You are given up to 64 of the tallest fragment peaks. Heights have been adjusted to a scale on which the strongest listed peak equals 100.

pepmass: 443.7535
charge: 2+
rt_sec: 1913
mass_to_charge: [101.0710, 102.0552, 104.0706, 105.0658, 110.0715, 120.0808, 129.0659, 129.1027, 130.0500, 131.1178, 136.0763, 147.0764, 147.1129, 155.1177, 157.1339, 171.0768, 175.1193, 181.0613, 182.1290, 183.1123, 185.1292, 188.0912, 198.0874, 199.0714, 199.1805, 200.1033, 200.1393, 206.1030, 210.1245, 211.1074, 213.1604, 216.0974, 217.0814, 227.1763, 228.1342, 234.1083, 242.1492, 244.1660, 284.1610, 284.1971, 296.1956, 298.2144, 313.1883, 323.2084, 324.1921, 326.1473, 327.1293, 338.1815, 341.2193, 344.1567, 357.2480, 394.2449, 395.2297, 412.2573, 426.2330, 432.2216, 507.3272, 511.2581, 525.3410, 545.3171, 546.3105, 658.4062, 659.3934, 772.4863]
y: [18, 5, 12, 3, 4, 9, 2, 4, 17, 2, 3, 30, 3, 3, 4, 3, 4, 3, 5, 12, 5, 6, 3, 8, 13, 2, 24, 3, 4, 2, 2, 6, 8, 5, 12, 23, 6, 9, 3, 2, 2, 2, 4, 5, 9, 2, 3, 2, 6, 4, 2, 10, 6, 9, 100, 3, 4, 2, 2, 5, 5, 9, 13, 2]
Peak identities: y1+ at 147.0764, y2+ at 234.1083, b2+ at 228.1342, b3+ at 341.2193, b4+ at 412.2573, b5+ at 525.3410, y1-H2O+ at 129.0659, y1-NH3+ at 130.0500, y2-H2O+ at 216.0974, y2-NH3+ at 217.0814, y3-H2O+ at 344.1567, b2-H2O+ at 210.1245, b2-NH3+ at 211.1074, b3-H2O+ at 323.2084, b3-NH3+ at 324.1921, b4-H2O+ at 394.2449, b4-NH3+ at 395.2297, b5-H2O+ at 507.3272, a1+ at 101.0710, a2+ at 200.1393, int VLA at 284.1971, int LAL at 298.2144, int ALQ at 313.1883
Best match: QVLALQSQ 0.99
Mods: none | Monoisotopic mass: 885.4920 Da | Precursor mass error: +0.5 ppm | Intensity explained: 42% | Bond coverage: 6 of 7 | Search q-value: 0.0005 | Protein match: Myosin-10 (MYH10, P35580) | Residues: 1365-1372 | Organism: Homo sapiens | Precursor neutral mass: 885.492 Da

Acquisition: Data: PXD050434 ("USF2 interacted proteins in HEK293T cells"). This sample is of Homo sapiens origin. Experimental condition: strain: HEK293T; material: cells; genotype: overexpression of GFP-USF2; treatment: GFP-Trap pull-down (bait GFP-USF2); extract: GFP-Trap eluate. Proteins were cut into peptides with trypsin. The instrument was Orbitrap Exploris 240, and the fragmentation method was HCD.